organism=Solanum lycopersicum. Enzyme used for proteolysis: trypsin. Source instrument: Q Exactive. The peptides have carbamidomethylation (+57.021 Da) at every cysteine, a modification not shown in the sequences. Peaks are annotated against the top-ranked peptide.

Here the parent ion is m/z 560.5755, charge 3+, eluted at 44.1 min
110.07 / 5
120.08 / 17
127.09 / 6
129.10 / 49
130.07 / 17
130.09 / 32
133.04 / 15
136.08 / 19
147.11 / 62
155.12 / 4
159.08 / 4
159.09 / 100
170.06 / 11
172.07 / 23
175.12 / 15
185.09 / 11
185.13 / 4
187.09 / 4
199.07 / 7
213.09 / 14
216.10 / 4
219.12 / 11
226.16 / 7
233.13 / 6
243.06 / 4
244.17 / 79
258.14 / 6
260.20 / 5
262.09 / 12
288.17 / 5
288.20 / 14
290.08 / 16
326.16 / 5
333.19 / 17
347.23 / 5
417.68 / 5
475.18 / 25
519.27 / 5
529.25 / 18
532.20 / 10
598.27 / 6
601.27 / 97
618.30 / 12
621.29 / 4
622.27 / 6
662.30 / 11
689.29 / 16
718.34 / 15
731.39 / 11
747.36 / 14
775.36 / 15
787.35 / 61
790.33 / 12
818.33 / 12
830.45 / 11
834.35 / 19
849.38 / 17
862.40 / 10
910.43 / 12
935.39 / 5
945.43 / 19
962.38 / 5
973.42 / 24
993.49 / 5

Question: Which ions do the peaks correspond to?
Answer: immonium F 120.08 | y1-H2O 129.10 | y1-NH3 130.09 | immonium C(cam) 133.04 | y1 147.11 | immonium W 159.09 | y2-H2O 226.16 | y2 244.17 | b2-NH3 326.16 | int. PDFD 475.18 | b4 529.25 | y5 621.29 | b5 689.29 | y6 718.34 | y7 775.36 | a6 790.33 | b6 818.33 | y8 862.40 | b8 962.38 | y9-H2O 973.42

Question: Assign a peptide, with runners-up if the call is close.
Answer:
1. WRGECESGPDFDPK, 0.99